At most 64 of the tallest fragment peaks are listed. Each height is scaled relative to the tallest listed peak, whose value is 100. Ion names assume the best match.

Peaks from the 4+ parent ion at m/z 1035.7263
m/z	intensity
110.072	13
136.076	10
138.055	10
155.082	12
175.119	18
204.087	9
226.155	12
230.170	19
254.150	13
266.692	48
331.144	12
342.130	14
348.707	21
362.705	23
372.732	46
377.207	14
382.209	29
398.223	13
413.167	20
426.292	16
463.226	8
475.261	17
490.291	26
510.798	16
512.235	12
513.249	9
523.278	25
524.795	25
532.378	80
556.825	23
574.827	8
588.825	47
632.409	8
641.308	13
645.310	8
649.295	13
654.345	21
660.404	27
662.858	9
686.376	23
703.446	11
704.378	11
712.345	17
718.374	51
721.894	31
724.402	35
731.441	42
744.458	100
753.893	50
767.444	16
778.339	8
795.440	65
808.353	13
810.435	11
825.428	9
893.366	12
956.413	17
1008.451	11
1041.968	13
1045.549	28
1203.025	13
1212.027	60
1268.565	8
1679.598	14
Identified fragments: 175.119 y1 +R, 532.378 y2 +K[TMT6plex], 266.692 y2++, 744.458 y4 +PD, 372.732 y4++, 1045.549 y7 +GED, 523.278 y7++, 645.310 y9++ +ED, 377.207 b1 +[TMT6plex]-M[Oxidation], 490.291 b2 +L, 724.402 b4 +PH, 362.705 b4++, 795.440 b5 +A, 398.223 b5++, 475.261 b7++ +PG, 524.795 b8++ +V, 588.825 b9++ +Q, 654.345 b10++ +M, 718.374 b11++ +Q, 753.893 b12++ +A, 810.435 b13++ +I, 956.413 y15-H3PO4++, 1212.027 y20-H3PO4++, 1268.565 y21-H3PO4++, 426.292 b2-CH4SO, 660.404 b4-CH4SO, 731.441 b5-CH4SO, 767.444 a5, 155.082 internal PG, 254.150 internal PGV, 331.144 internal MQA, 342.130 internal PED, 382.209 internal PGVQ, 413.167 internal PEDA, 512.235 internal PEDAV, 513.249 internal PGVQM, 641.308 internal PGVQMQ, 649.295 internal PEDAVH, 110.072 H immonium, 230.170 intact tag
Rank 1: [TMT6plex]-M[Oxidation]LPHAPGVQMQAIPEDAVHEDS[Phospho]GDEDGEDPDK[TMT6plex]R
Estimated confidence: confident
Mods: a TMT 6/10/11-plex tag on the N-terminus, oxidation on M1, phosphorylation on S22 and a TMT 6/10/11-plex tag on K32 | Theoretical neutral mass: 4138.8655 Da | Bond coverage: 16 of 32 | Measured neutral mass: 4138.876 Da | Residues the ladder does not order: P3-H4, P6-G7, P14-D24, E25-D26, G27-D29, P30-D31

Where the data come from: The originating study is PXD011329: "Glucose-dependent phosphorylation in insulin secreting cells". The sample is from Rattus norvegicus. Experimental condition: strain: INS-1E; material: cell lysate; medium: Krebs-Ringer bicarbonate HEPES buffer; extract: TiO2 phosphopeptide-enriched; multiplexed conditions: high glucose 16.7 mM and low glucose 2.5 mM at 5, 30 and 60 min. Digested with trypsin. The peptides were measured on LTQ Orbitrap Elite.